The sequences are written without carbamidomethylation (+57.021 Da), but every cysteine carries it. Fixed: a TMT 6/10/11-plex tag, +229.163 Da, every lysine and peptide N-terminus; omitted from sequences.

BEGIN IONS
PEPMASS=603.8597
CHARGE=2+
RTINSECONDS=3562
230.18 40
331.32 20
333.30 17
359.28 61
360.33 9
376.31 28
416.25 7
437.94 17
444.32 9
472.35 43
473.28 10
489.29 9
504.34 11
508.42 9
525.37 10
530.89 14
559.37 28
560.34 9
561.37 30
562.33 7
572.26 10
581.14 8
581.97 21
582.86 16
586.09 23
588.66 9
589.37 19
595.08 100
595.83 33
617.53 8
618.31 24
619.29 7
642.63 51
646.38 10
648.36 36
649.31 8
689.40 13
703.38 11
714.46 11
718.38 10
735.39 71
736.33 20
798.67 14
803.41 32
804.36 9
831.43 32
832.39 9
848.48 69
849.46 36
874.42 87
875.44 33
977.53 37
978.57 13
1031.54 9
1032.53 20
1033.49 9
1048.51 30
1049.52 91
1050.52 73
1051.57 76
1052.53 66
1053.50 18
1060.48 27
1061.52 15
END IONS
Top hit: ELSSGQK
Probability: 0.99
Also possible: none close
PTMs: only the fixed ones; Monoisotopic mass: 1205.7021 Da; Precursor error: +2.2 ppm; Bond coverage: 6 of 6; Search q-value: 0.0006; Source protein: Protein unc-13 homolog D (UNC13D, Q70J99); Protein positions: 683-689; Protein's organism: Homo sapiens
Fragment assignments: 331.32 a1, 359.28 b1, 360.33 b1 13C, 376.31 y1, 444.32 a2, 472.35 b2, 473.28 b2 13C, 504.34 y2, 559.37 b3, 560.34 b3 13C, 561.37 y3, 562.33 y3 13C, 595.08 precursor-H2O++, 595.83 precursor-NH3++, 646.38 b4, 648.36 y4, 649.31 y4 13C, 703.38 b5, 718.38 y5-NH3, 735.39 y5, 736.33 y5 13C, 831.43 b6, 832.39 b6 13C, 848.48 y6, 849.46 y6 13C

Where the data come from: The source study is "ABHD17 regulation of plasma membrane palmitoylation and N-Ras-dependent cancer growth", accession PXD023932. The analysed material came from Homo sapiens. Sample conditions: strain: OCI-AML3; material: cells. Proteolysis was carried out with trypsin. Fragmentation | CID. Fragment masses are of low resolution, good to about 0.5 m/z.